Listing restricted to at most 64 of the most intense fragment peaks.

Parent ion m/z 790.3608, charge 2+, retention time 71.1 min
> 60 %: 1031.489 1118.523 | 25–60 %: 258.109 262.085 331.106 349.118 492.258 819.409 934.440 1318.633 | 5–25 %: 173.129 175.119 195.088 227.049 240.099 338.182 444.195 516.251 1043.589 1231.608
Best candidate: TC(cam)SISPDVNNPGYR (prob. 0.99)
PTMs: carbamidomethylation on C2; Theoretical neutral mass: 1578.7097 Da; Backbone bonds with an ion: 9 of 13; Protein: Methionine synthase (metH, Q9I2Q2); Protein positions: 146-159; Precursor neutral mass: 1578.707 Da; Stretches of unproven order: T1-C2, V8-N10, P11-G12
Peaks accounted for: y9 (1031.489) | y10 (1118.523) | b3-18 (331.106) | y12 (1318.633) | b2 (262.085) | b3 (349.118) | y7 (819.409) | y8 (934.440) | y4 (492.258) | y9^2 (516.251) | b4-18 (444.195) | y11 (1231.608) | y1 (175.119) | y2 (338.182)

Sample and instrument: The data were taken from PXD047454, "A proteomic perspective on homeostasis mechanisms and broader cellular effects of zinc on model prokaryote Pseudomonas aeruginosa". Species sampled: Pseudomonas aeruginosa PAO1. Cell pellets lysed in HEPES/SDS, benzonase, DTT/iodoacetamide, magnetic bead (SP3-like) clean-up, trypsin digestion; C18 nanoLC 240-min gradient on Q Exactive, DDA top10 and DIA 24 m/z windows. Sample details: material: cells; medium: M9 minimal medium; time: 16 h (mid-log phase). Digestion of the proteins employed trypsin. Spectra from Q Exactive.